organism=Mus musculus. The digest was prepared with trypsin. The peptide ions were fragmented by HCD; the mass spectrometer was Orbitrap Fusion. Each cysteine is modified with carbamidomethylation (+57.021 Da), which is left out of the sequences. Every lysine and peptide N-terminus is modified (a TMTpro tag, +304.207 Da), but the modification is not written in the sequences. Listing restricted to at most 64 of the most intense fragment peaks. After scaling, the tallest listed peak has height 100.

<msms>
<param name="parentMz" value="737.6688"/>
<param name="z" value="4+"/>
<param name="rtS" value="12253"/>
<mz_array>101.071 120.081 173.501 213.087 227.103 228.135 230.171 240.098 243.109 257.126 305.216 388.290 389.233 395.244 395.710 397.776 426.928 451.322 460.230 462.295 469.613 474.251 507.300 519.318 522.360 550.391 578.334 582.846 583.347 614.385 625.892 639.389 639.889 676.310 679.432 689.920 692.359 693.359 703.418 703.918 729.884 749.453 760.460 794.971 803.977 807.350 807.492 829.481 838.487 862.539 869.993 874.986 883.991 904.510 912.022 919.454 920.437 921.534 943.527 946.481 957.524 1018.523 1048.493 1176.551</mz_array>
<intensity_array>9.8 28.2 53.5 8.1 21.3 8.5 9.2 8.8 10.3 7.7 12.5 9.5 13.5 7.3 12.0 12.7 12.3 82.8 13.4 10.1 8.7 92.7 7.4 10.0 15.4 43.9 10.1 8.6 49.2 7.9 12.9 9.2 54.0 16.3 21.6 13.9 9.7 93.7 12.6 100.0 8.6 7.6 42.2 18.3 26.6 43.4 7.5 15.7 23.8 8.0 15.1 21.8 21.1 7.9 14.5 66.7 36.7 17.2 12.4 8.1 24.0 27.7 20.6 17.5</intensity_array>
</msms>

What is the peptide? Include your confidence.
GKENQLQLSCFINQEVK (confidence 0.99)

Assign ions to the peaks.
b7²⁺ at 703.918; y1 at 451.322; b6²⁺ at 639.889; b5²⁺ at 583.347; y2 at 550.391; b8²⁺ at 760.460; Imm-F at 120.081; b9²⁺ at 803.977; b11²⁺ at 957.524; b10-H2O²⁺ at 874.986; y3 at 679.432; b10²⁺ at 883.991; b9-H2O²⁺ at 794.971; y5 at 921.534; b2²⁺ at 397.776; cleaved tag at 305.216; int. NQ at 243.109; b3²⁺ at 462.295; b4²⁺ at 519.318; Imm-Q at 101.071; int. IN at 228.135; y5-NH3 at 904.510; y4 at 807.492; y4-H2O²⁺ at 395.244

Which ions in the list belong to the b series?
b2, b3, b4, b5, b6, b7, b8, b9, b10 and b11.

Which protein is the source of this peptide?
Ubiquitin carboxyl-terminal hydrolase 14 (Usp14, Q9JMA1), residues 268 to 284.

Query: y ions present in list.
y1, y2, y3, y4 and y5.

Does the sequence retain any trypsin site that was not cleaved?
The chain stayed uncut after K2, which makes 1.